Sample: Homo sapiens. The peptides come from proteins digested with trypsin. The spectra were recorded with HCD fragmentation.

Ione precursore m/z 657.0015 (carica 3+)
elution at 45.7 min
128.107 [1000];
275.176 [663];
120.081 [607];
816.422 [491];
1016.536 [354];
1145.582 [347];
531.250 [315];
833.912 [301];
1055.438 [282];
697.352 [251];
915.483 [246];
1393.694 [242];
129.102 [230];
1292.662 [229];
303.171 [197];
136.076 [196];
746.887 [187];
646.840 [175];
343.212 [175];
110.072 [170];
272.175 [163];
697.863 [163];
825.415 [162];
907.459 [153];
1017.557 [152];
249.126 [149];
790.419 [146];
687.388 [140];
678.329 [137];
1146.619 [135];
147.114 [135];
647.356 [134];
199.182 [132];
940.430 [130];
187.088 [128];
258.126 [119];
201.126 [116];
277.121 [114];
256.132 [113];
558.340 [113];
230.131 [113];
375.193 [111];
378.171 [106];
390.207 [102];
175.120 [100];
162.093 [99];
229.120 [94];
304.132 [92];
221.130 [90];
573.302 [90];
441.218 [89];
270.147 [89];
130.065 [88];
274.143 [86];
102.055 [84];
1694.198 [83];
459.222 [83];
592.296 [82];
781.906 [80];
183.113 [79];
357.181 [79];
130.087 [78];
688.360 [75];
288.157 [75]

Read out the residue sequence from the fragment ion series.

In neutral form, the 3+ precursor at m/z 657.0015 has a mass of 1967.983 Da.

y series, C-terminal residue first, counted from water plus a proton (19.018):
y1 175.120: +156.102 = R
y2 272.175: +97.055 = P
y3 343.212: +71.037 = A
y5 558.340: +215.128 = perhaps K + S (order unknown)
y6 687.388: +129.048 = E
y7 816.422: +129.034 = E
y8 915.483: +99.061 = V
y9 1016.536: +101.053 = T
y10 1145.582: +129.046 = E
y11 1292.662: +147.080 = F
y12 1393.694: +101.032 = T
Spacing between the final y ion and MH+: 575.30 = a gap (residues unknown)

The b series goes from the N-terminus, and its starting value is a proton (1.007):
b(n) 303.171: +302.164 = a gap (residues unknown)
b(n) 390.207: +87.036 = S

Given the precursor mass, the b ion at 390.207 and the y ion at 1393.694 break bonds that are 186.10 apart: perhaps W, or S + V (order unknown)

The steps fix <gap 302.164>S<gap 186.10>TFETVEE<gap 215.128>APR, where a mass stands for residues that they leave open.

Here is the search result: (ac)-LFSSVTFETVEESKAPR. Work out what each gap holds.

- (ac)-LF: calculated 302.163, observed 302.164
- SV: calculated 186.100, observed 186.10
- SK: calculated 215.127, observed 215.128
Total: 1967.984 Da calculated, 1967.983 Da from the precursor.

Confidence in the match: 99%
Ion assignments:
ion	m/z
imm E	102.055
imm F	120.081
a1	128.107
y1	175.120
internal VT-H2O	183.113
internal VT	201.126
internal TF-CO	221.130
internal VE	229.120
internal TF	249.126
internal SSV-H2O	256.132
internal SVT-H2O	270.147
y2	272.175
internal SSV	274.143
a2	275.176
internal FE	277.121
internal SVT	288.157
b2	303.171
y3	343.212
b3	390.207
b4-H2O	459.222
y5	558.340
y10^2	573.302
y11^2	646.840
y6	687.388
y12-H2O^2	688.360
y12^2	697.352
y13^2	746.887
y7	816.422
y15-NH3^2	825.415
y15^2	833.912
y16^2	907.459
y8	915.483
y9	1016.536
y10	1145.582
y11	1292.662
y12	1393.694